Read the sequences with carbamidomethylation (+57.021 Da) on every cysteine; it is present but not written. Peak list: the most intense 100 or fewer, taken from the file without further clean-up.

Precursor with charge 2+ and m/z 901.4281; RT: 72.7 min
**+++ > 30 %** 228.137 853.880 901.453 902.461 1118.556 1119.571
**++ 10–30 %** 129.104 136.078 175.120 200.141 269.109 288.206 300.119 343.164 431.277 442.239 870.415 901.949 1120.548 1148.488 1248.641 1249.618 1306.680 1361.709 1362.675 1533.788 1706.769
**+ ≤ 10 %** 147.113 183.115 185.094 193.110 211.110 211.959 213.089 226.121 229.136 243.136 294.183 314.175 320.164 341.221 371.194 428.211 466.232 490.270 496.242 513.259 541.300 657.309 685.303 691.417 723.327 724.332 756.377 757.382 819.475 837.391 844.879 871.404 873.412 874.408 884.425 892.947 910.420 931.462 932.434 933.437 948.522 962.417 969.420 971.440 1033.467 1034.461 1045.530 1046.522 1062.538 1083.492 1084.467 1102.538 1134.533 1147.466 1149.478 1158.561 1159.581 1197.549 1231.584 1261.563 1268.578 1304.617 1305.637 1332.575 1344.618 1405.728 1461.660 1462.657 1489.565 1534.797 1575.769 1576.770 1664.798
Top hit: LNLEAIN(+0.98)YM(+15.99)AADGDFK
Estimated confidence: 70%
Measured neutral mass: 1800.842 Da
Peak assignments: 147.113 (y1); 294.183 (y2); 466.232 (y4); 723.327 (y7); 1261.563 (y11); 1332.575 (y12); 844.879 (y15²⁺); 228.137 (b2); 341.221 (b3); 541.300 (b5); 129.104 (y1-H2O); 1084.467 (y10-CH4SO); 1197.549 (y11-CH4SO); 1268.578 (y12-CH4SO); 211.110 (b2-NH3); 200.141 (a2); 136.078 (immonium Y); 724.332 (y7 iso1)

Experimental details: Organism(s): Homo sapiens. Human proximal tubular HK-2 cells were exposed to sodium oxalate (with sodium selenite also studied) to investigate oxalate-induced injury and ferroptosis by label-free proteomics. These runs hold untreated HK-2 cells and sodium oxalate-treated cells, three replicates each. Experimental condition: strain: HK-2; material: cells. Proteolysis was carried out with trypsin. MS/MS on Q Exactive, fragmentation by HCD.